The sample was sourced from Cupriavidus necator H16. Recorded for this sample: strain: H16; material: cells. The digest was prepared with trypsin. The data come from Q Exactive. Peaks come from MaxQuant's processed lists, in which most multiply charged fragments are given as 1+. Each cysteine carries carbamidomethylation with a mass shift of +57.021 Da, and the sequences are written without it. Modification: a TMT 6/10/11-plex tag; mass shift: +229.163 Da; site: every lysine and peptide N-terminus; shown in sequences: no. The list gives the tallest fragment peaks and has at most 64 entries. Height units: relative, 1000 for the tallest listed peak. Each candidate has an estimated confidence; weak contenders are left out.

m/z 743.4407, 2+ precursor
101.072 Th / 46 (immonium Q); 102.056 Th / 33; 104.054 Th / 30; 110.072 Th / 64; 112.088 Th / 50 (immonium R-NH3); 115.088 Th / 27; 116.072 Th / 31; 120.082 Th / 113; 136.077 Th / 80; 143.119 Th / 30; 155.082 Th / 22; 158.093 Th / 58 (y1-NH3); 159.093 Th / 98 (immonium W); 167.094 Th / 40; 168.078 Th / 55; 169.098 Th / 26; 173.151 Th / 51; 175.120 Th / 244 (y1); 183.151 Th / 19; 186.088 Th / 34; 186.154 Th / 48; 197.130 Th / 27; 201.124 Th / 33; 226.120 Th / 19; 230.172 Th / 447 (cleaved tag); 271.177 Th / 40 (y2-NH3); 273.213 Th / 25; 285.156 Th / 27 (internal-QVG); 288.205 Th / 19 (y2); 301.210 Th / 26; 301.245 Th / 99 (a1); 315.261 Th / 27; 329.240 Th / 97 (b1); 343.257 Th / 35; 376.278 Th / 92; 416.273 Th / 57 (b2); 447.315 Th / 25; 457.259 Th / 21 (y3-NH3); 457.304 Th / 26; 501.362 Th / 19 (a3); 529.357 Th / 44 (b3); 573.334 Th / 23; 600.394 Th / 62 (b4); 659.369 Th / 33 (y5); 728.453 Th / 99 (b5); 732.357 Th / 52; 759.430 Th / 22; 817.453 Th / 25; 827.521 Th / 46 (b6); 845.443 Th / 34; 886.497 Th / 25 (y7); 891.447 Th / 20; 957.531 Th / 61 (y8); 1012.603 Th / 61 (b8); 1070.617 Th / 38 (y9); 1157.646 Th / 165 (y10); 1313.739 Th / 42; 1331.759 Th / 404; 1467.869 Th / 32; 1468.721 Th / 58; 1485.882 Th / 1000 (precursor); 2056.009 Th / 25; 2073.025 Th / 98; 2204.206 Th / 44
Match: VSLAQVGQWLR (prob. 99%)
Modifications: only the fixed ones
Elemental formula: C65[13C]4H113N18[15N]O17
Precursor mass error: +0.1 ppm
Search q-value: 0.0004
Source protein: CoA transferase (H16_A2783, Q0K809)
Taxon: Cupriavidus necator
Order not fixed by the main ion series: G7-Q8